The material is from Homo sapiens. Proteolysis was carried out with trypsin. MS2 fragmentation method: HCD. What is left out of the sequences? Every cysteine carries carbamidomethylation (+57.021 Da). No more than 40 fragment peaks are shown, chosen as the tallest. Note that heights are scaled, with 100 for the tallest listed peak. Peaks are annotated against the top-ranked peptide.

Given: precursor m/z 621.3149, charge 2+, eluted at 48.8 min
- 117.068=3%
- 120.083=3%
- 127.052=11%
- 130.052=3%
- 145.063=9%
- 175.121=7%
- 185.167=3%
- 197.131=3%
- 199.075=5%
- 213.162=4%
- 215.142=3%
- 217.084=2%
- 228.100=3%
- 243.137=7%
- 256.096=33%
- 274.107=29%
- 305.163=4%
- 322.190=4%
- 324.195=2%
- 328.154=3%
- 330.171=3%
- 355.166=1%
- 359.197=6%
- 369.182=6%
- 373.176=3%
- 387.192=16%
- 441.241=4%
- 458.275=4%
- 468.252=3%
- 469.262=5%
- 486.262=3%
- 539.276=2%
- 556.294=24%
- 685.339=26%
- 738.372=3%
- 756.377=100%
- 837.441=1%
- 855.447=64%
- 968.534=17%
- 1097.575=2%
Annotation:
175.121 y1 +R
322.190 y2 +F
469.262 y3 +F
556.294 y4 +S
685.339 y5 +E
756.377 y6 +A
855.447 y7 +V
968.534 y8 +L
1097.575 y9 +Q[+0.9840]
145.063 b2 +GS
274.107 b3 +Q[+0.9840]
387.192 b4 +L
486.262 b5 +V
305.163 y2-NH3
738.372 y6-H2O
837.441 y7-H2O
127.052 b2-H2O
256.096 b3-H2O
369.182 b4-H2O
468.252 b5-H2O
117.068 a2
359.197 a4
185.167 internal LV-CO
199.075 internal SQ[+0.9840]-H2O
213.162 internal LV
215.142 internal Q[+0.9840]L-CO
217.084 internal SQ[+0.9840]
243.137 internal Q[+0.9840]L
330.171 internal SQ[+0.9840]L
120.083 imm. F
Assignment: GSQ[+0.9840]LVAESFFR [high]
Mods: deamidation on Q3; Explained intensity: 94%; Bond coverage: 9 of 10; Protein match: Transcription factor E2F8 (E2F8, A0AVK6); Species: Homo sapiens